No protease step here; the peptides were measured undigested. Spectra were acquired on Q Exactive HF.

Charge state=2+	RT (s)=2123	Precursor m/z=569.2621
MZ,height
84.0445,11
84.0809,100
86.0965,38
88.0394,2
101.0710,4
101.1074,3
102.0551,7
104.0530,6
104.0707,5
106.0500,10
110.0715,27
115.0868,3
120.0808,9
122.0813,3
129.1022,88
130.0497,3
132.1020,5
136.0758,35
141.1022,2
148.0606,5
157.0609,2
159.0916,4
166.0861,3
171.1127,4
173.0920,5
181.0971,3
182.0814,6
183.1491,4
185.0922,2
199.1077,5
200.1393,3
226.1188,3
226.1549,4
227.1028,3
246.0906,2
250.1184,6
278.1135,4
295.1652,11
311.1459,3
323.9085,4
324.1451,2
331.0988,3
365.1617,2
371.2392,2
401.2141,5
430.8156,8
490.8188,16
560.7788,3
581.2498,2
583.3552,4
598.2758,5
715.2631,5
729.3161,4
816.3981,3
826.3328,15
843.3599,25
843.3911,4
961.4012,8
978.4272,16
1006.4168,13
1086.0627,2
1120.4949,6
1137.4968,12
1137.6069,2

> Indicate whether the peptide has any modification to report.
Negative.

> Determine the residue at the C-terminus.
L/I (leucine or isoleucine).

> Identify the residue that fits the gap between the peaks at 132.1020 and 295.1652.
Gap: 163.0632 | Match: tyrosine (Y) | Residue mass: 163.0633

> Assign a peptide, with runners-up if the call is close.
KSMNHMNYL
Confidence: high

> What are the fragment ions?
132.1020 -> y1, 295.1652 -> y2, 598.2758 -> b5, 729.3161 -> b6, 365.1617 -> b6^2, 843.3599 -> b7, 1006.4168 -> b8, 199.1077 -> b2-NH3, 581.2498 -> b5-NH3, 826.3328 -> b7-NH3, 101.1074 -> a1, 978.4272 -> a8, 84.0809 -> imm. K-NH3, 86.0965 -> imm. L/I, 104.0530 -> imm. M, 110.0715 -> imm. H, 136.0758 -> imm. Y

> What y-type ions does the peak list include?
y1 and y2.

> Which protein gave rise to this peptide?
Lysosomal-associated transmembrane protein 5 (LAPTM5, Q13571, Homo sapiens), residues 165 to 173.